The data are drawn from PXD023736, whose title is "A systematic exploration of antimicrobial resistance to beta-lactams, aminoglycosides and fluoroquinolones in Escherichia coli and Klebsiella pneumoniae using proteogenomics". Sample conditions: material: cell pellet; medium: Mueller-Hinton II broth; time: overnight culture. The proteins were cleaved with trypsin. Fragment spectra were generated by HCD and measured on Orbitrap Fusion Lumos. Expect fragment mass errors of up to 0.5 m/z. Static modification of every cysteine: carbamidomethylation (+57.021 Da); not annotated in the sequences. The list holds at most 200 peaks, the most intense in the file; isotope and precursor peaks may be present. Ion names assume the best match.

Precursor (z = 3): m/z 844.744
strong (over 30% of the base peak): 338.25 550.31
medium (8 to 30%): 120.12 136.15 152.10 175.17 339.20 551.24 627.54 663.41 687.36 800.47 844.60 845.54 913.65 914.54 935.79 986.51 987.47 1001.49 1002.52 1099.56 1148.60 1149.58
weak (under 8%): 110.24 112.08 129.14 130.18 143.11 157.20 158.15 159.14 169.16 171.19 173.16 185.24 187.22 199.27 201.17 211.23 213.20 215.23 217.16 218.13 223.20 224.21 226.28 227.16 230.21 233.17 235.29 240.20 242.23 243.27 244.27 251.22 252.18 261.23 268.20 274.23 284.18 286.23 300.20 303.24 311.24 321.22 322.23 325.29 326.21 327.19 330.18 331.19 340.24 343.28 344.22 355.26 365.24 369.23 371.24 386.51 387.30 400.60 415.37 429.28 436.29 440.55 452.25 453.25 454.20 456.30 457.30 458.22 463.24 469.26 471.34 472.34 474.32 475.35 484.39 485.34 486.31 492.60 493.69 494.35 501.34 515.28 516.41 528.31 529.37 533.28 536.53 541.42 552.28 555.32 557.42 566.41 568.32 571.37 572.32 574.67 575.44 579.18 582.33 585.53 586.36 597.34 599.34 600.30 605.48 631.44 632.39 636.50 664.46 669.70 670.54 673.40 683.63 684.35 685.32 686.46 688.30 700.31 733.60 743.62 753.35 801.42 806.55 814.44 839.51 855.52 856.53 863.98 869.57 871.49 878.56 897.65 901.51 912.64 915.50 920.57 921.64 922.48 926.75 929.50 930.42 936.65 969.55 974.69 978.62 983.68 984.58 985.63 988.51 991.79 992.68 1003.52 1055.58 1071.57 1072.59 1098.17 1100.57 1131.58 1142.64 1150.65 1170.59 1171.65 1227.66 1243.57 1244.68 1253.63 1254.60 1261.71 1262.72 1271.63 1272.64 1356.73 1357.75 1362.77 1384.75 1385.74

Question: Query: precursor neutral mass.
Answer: Mass (neutral) 2531.210 Da, computed as (m/z − 1.00728) × 3.

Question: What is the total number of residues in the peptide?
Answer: The peptide has 21 residues.

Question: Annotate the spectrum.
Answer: 175.17 is y1; 338.25 is y2; 550.31 is y4; 663.41 is y5; 914.54 is y7; 1001.49 is y8; 1148.60 is y9; 1261.71 is y10; 1362.77 is y11; 572.32 is b4; 687.36 is b5; 929.50 is b7; 986.51 is b8; 1099.56 is b9; 1271.63 is b11; 1384.75 is b12; 935.79 is b16(2+); 627.54 is b11-H2O(2+); 800.47 is y6 or b6; 120.12 is imm(F); 136.15 is imm(Y); 159.14 is imm(W); 551.24 is y4 13C; 664.46 is y5 13C; 688.30 is b5 13C; 915.50 is y7 13C; 930.42 is b7 13C; 987.47 is b8 13C; 1002.52 is y8 13C; 1100.57 is b9 13C; 1149.58 is y9 13C; 1262.72 is y10 13C; 1272.64 is b11 13C; 1385.74 is b12 13C

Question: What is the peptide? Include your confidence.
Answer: {"DWRNDIEGLATLFSNHIPDYR": 0.99}

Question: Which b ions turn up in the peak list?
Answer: b4, b5, b7, b8, b9, b11, b12 and b16.

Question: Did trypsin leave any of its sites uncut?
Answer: 1 missed, following R3.